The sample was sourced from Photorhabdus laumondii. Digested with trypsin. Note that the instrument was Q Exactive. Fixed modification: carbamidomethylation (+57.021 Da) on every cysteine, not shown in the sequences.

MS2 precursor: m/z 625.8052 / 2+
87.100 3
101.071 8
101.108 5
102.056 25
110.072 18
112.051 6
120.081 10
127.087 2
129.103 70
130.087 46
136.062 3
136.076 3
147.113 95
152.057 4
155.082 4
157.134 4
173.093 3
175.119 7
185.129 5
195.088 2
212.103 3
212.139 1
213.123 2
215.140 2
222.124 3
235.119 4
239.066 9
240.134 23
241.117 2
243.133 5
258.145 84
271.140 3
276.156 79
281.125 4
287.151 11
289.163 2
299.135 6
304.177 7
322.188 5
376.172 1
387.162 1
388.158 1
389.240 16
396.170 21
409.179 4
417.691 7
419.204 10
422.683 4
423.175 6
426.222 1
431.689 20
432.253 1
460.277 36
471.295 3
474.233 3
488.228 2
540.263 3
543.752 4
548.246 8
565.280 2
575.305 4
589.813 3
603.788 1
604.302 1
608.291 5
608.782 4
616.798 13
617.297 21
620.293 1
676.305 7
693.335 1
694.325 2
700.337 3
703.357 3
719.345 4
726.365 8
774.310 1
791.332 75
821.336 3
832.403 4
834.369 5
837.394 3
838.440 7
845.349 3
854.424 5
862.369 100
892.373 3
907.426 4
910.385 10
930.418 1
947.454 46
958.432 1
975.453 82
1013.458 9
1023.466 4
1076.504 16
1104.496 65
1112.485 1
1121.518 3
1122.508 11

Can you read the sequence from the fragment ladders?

Taking the precursor at m/z 625.8052 with its charge of 2+, we get a neutral mass of 1249.596 Da.

y series read C-terminus first; origin at water plus a proton (19.018):
y1 147.113: +128.095 = K
y2 276.156: +129.043 = E
y3 389.240: +113.084 = L/I
y4 460.277: +71.037 = A
y5 575.305: +115.028 = D
y6 703.357: +128.052 = Q
y7 832.403: +129.046 = E
Last y ion to whole peptide (MH+): 418.20 = an open gap

b ions in order from the N-terminus, measured from a proton (1.007):
b2 304.177: +303.170 = a mass that would fit F + R
b3 419.204: +115.027 = D
b4 548.246: +129.042 = E
b5 676.305: +128.059 = Q
b6 791.332: +115.027 = D
b7 862.369: +71.037 = A
b8 975.453: +113.084 = L/I
b9 1104.496: +129.043 = E
The last b ion falls 128.10 short of MH+ minus water, which corresponds to K

What the steps support is [303.170]DEQDALEK; they leave the rest open. Leu and Ile weigh the same, so both are written L.

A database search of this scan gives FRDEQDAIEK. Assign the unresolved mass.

FR accounts for the 303.170 gap (calc. 303.170).
Total: 1249.594 Da calculated, 1249.596 Da from the precursor.

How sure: very strong
Fragment matches:
  862.369 b7
  147.113 y1
  258.145 y2-H2O
  975.453 b8
  276.156 y2
  791.332 b6
  129.103 y1-H2O
  1104.496 b9
  947.454 a8
  130.087 y1-NH3
  460.277 y4
  102.056 immonium E
  617.297 parent-NH3^2
  396.170 b6^2
  431.689 b7^2
  1076.504 a9
  389.240 y3
  616.798 parent-H2O^2
  287.151 b2-NH3
  120.081 immonium F
  419.204 b3
  101.071 immonium Q
  548.246 b4
  676.305 b5
  304.177 b2
  423.175 b7-NH3^2
  243.133 int IE
  101.108 immonium K
  185.129 int AI
  834.369 a7
  575.305 y5
  832.403 y7
  422.683 b7-H2O^2
  543.752 b9-H2O^2
  157.134 int AI-CO
  703.357 y6
  845.349 b7-NH3
  488.228 b8^2
  215.140 int IE-CO
  774.310 b6-NH3
  958.432 b8-NH3
  387.162 b6-H2O^2
Probable second peptide in the scan: ECVNHGAAAIQVSNHGGR [z=3] - y1 175.119, y3 289.163, y4 426.222, y5 540.263, y7 726.365, y8 854.424, b9 910.385, b10 1023.466